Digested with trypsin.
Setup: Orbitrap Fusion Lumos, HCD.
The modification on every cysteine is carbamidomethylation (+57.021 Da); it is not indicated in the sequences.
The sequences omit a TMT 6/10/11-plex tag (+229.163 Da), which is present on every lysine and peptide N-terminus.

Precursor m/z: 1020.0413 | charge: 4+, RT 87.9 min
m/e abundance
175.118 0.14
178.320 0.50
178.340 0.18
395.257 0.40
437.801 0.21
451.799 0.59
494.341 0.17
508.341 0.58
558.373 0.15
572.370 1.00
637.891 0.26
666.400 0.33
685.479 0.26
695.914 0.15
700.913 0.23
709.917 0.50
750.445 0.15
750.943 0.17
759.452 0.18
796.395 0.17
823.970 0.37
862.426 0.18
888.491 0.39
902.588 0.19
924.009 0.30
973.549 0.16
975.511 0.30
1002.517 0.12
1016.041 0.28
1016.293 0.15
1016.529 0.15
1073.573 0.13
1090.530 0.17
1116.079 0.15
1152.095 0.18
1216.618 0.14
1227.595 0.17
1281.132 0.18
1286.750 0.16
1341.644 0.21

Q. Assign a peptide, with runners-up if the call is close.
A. KMALIQMGSVEEAVQALIDLHNHDLGENHHLR - near certain, 99%

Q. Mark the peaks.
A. y1 at 175.118, b3++ at 395.257, b4++ at 451.799, b5++ at 508.341, b6++ at 572.370, b7++ at 637.891, b8++ at 666.400, b9-H2O++ at 700.913, b9++ at 709.917, b10-H2O++ at 750.445, b10-NH3++ at 750.943, b10++ at 759.452, y13++ at 796.395, b11++ at 823.970, y7 at 862.426, b12++ at 888.491, b4 at 902.588, b13++ at 924.009, b14++ at 973.549, y8 at 975.511, y17++ at 1002.517, y9 at 1090.530, y19++ at 1116.079, y10 at 1227.595, y11 at 1341.644